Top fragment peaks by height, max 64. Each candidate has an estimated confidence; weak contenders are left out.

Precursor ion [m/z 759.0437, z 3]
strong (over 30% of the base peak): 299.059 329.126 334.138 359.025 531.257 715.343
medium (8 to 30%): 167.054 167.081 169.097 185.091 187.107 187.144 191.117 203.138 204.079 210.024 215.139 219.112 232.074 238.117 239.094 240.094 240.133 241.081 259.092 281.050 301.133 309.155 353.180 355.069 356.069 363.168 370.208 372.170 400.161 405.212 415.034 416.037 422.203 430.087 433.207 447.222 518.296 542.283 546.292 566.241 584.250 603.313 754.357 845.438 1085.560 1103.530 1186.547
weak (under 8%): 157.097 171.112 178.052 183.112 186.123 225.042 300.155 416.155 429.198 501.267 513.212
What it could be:
1. FADVLGLEEETLGSVPSPAC(+57.02)AL (confidence 99%)
Modified residues: carbamidomethylation on C20
Theoretical neutral mass: 2274.1090 Da
Error: +0.1 ppm
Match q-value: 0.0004
Protein match: Ubiquitin carboxyl-terminal hydrolase isozyme L1 (Uchl1, Q9R0P9)
Neutral mass: 2274.109 Da
Stretches of unproven order: F1-A2, L7-E8, T11-V15, P16-S17, P18-A19, A21-L22
Peaks accounted for: 531.26 = y5, 715.34 = y7, 334.14 = b3, 329.13 = PAC(+57.02) internal, 400.16 = PAC(+57.02)A internal, 584.25 = PSPAC(+57.02)A internal, 405.21 = a4, 363.17 = y3, 433.21 = b4, 353.18 = PSPA internal, 203.14 = y2, 546.29 = b5, 845.44 = b8, 1186.55 = b11-H2O, 191.12 = a2, 219.11 = b2, 518.30 = a5, 1103.53 = b10, 603.31 = b6, 513.21 = PSPAC(+57.02) internal, 300.16 = GLE internal, 429.20 = GLEE internal

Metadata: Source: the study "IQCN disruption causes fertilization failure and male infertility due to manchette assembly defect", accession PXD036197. The sample under study is from Mus musculus. Sample details: strain: C57BL/6J; material: testis; time: 8 weeks of age; extract: calmodulin immunoprecipitation eluate. Digestion protease: trypsin. Spectra were acquired on Q Exactive HF. Processing: isotope clusters collapsed and converted to charge 1; other peaks left as measured.